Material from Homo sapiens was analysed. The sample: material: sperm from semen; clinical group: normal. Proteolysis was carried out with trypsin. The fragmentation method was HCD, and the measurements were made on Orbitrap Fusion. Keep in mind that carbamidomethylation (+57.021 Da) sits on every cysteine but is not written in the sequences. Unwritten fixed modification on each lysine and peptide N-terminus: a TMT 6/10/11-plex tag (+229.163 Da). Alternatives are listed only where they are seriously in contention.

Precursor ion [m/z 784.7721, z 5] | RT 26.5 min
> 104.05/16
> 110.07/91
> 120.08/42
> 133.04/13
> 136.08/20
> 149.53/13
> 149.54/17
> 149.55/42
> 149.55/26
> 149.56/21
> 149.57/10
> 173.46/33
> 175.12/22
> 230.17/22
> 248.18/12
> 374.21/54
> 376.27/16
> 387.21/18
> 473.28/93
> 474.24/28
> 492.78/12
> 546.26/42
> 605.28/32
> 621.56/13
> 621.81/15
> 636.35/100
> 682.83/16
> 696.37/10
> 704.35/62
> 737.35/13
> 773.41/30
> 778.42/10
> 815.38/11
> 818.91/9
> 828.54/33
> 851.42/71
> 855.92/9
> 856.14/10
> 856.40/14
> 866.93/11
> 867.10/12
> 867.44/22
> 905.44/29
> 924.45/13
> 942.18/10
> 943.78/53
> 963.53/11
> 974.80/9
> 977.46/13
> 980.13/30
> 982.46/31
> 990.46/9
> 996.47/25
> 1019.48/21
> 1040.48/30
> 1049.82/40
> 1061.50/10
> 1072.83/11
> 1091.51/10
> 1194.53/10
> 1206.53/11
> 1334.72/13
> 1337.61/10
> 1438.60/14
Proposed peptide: EDMVFMPDEDERKEYILN[+0.9840]DTGCHYVGAAR
Confidence: likely
Close rivals: EDMVFMPDEDERKEYILNDTGCHYVGAAR selected as M+1 (long shot)
The extra dalton could be deamidation or an isotope peak.
Protein match: Protein-glutamine gamma-glutamyltransferase 4 (TGM4, P49221)
Species: Homo sapiens
Assignments (top candidate): {"104.05": "immonium M", "110.07": "immonium H", "120.08": "immonium F", "133.04": "immonium C(cam)", "136.08": "immonium Y", "175.12": "y1+", "230.17": "tag ion", "374.21": "y4+", "387.21": "y7++", "473.28": "y5+", "474.24": "b2+", "546.26": "y10++", "605.28": "b3+", "636.35": "y6+", "704.35": "b4+", "737.35": "b14+++", "773.41": "y7+", "851.42": "b5+", "867.10": "b17+++", "867.44": "b17+++ isotope", "905.44": "b18+++", "943.78": "b19+++", "977.46": "b20+++", "980.13": "y23+++", "982.46": "b6+", "990.46": "y9+", "996.47": "b21+++", "1049.82": "b22+++", "1061.50": "b7-H2O+", "1072.83": "y25+++", "1091.51": "y10+", "1194.53": "b8+", "1206.53": "y11+", "1438.60": "b10+"}